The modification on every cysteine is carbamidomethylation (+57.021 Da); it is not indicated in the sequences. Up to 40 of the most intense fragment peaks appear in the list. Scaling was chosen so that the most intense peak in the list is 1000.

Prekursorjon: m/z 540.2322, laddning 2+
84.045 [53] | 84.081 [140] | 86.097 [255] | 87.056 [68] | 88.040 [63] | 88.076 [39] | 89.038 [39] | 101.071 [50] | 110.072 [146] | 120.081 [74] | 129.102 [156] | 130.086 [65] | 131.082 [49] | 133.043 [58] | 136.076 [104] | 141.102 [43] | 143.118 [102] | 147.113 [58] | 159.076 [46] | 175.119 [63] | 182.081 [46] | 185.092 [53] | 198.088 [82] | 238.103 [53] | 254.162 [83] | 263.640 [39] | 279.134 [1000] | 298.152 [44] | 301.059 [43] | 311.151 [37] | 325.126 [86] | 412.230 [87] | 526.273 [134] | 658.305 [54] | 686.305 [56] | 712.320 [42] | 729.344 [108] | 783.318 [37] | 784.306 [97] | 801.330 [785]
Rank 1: RPSANCDPY, 99%
Chemical formula: C44H66N14O16S
Monoisotopic mass: 1078.4502 Da
Precursor mass error: -0.3 ppm
Matched intensity: 62%
Precursor neutral mass: 1078.450 Da
Residues the ladder does not order: R1-P2, S3-A4
Peak labels: y1 at 182.08, y2 at 279.13, b2 at 254.16, b4 at 412.23, b5 at 526.27, b5^2+ at 263.64, b6 at 686.31, b7 at 801.33, b7-H2O at 783.32, b7-NH3 at 784.31, a6 at 658.31, internal-SA-CO at 131.08, internal-SA at 159.08, internal-PS at 185.09, imm. N at 87.06, imm. D at 88.04, imm. C(cam) at 133.04, imm. Y at 136.08

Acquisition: The sample: material: liver. Peptides were generated by digestion with trypsin. The spectra were recorded with HCD fragmentation.